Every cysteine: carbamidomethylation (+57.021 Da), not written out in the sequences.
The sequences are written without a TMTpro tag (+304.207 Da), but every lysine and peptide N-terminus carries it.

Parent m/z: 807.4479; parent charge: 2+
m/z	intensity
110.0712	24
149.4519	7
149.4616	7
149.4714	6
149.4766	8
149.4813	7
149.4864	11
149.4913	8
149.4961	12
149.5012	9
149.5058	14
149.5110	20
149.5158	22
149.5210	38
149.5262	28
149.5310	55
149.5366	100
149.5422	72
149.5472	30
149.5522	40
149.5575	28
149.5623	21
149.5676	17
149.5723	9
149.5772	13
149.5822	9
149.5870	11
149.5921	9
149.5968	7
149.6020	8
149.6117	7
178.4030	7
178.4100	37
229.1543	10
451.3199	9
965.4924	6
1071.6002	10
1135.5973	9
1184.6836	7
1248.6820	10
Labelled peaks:
229.1543 → y2
965.4924 → b6
1135.5973 → b8
1248.6820 → b9
1071.6002 → b8-CH4SO
1184.6836 → b9-CH4SO
110.0712 → imm. H
Proposed sequence: EM(+15.99)DLVGLGLHPL 40%
Observed mass: 1612.881 Da

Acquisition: Species sampled: Homo sapiens. Digestion: trypsin. Measured on Orbitrap Fusion Lumos (HCD).